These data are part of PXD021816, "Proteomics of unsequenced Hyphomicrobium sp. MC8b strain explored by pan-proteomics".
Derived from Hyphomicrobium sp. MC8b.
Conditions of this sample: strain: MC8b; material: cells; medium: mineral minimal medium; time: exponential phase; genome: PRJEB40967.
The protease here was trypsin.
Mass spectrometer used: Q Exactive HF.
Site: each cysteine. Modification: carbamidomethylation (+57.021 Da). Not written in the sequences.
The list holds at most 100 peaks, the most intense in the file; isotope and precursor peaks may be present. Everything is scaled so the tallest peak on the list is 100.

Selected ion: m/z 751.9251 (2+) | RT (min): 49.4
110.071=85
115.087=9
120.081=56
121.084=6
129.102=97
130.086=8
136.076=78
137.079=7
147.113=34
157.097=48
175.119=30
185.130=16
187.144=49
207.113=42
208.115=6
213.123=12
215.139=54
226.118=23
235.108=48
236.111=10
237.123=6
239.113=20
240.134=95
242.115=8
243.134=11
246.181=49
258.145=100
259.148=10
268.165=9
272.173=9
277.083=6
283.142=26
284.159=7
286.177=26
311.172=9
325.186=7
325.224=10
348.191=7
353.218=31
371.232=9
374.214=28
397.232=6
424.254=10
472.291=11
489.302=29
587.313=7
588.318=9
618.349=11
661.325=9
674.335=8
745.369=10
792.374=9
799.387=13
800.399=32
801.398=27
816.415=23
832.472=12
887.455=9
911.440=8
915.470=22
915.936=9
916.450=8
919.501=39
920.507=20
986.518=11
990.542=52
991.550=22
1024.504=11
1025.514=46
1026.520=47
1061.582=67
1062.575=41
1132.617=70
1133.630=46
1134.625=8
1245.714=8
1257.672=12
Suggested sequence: GVTLAAASTLEKDVK
Reliability: 99%
Bonds covered: 11 of 14; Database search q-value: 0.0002; Order taken from the database: G1-V2, T9-L10, K12-D13
Fragment ions: 147.11 -> y1 +K | 246.18 -> y2 +V | 489.30 -> y4 +KD | 618.35 -> y5 +E | 832.47 -> y7 +TL | 919.50 -> y8 +S | 990.54 -> y9 +A | 1061.58 -> y10 +A | 1132.62 -> y11 +A | 1245.71 -> y12 +L | 157.10 -> b2 +GV | 258.15 -> b3 +T | 371.23 -> b4 +L | 1257.67 -> b13 | 130.09 -> y1-NH3 | 240.13 -> b3-H2O | 353.22 -> b4-H2O | 424.25 -> b5-H2O | 129.10 -> a2 | 185.13 -> internal LA | 187.14 -> internal TL-CO | 215.14 -> internal TL | 243.13 -> internal LE | 268.17 -> internal TLA-H2O | 286.18 -> internal TLA | 259.15 -> b3 13C | 920.51 -> y8 13C | 991.55 -> y9 13C | 1133.63 -> y11 13C | 1134.63 -> y11 13C2